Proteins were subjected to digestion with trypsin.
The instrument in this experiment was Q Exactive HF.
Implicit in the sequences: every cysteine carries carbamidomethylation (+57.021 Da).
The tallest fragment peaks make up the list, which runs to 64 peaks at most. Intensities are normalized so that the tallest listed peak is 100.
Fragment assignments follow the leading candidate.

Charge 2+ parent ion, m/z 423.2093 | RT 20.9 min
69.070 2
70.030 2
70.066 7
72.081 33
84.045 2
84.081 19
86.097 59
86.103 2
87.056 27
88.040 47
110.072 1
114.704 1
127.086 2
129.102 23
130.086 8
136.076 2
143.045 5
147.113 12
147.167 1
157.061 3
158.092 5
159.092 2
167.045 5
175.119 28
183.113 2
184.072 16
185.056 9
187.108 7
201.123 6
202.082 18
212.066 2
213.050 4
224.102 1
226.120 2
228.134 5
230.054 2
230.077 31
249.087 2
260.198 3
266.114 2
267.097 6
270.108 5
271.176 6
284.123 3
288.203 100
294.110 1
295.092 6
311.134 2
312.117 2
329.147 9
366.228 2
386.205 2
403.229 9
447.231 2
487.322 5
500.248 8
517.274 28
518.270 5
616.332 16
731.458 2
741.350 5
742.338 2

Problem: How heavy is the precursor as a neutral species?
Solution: (m/z − 1.00728) × 2 = 844.404 Da.

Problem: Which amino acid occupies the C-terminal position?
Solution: R, that is, arginine.

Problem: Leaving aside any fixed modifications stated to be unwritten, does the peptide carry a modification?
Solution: No modifications to list.

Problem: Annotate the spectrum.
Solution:
- 175.119: y1
- 288.203: y2
- 403.229: y3
- 517.274: y4
- 230.077: b2
- 329.147: b3
- 158.092: y1-NH3
- 271.176: y2-NH3
- 386.205: y3-NH3
- 500.248: y4-NH3
- 212.066: b2-H2O
- 213.050: b2-NH3
- 311.134: b3-H2O
- 312.117: b3-NH3
- 87.056: a1
- 202.082: a2
- 72.081: imm V
- 86.097: imm L/I
- 88.040: imm D

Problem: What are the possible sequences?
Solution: {"NDVNDIR": "98%"}

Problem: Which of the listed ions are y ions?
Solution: y1, y2, y3 and y4.

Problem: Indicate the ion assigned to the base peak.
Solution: m/z 288.203 = y2; the last 2 residues (IR), charge 1+.